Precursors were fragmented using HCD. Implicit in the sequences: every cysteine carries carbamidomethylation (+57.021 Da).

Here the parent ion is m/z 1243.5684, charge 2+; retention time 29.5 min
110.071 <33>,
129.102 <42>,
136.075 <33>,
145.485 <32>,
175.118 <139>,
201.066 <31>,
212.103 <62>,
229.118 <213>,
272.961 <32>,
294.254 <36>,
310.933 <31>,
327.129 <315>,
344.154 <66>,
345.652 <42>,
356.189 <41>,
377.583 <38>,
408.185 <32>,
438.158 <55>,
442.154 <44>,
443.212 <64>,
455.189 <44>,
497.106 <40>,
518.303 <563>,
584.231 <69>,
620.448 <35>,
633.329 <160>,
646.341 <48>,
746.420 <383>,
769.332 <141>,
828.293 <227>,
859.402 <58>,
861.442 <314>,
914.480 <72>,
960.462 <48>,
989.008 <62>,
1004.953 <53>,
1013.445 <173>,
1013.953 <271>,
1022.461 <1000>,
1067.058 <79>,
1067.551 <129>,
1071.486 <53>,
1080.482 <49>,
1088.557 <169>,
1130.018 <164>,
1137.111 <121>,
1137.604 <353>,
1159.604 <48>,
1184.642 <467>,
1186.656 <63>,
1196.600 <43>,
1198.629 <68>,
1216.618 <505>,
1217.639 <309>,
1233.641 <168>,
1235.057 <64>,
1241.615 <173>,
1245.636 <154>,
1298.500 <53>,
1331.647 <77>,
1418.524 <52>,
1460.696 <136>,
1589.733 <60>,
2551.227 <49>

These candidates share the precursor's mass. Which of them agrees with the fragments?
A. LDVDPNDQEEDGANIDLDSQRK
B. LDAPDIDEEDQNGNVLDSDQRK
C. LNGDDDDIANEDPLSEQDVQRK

A, that is, LDVDPNDQEEDGANIDLDSQRK. The matched b and y ions number 15 for A, 4 for B and 1 for C.

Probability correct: 99%
Peaks accounted for:
m/z 1022.46: y18^2+
m/z 518.30: y4
m/z 1216.62: y11
m/z 746.42: y6
m/z 327.13: internal-DPN
m/z 861.44: y7
m/z 1013.95: y18-NH3^2+
m/z 229.12: b2
m/z 1013.45: y18-H2O^2+
m/z 1088.56: y9
m/z 633.33: y5
m/z 769.33: b7
m/z 1460.70: y13
m/z 1331.65: y12
m/z 584.23: internal-PNDQE
m/z 443.21: b4
m/z 1235.06: precursor-NH3^2+
m/z 212.10: internal-PN
m/z 1589.73: y14
m/z 859.40: y15^2+
m/z 1159.60: y10
m/z 442.15: internal-DPND
m/z 455.19: internal-PNDQ
m/z 129.10: y1-H2O
m/z 356.19: internal-GANI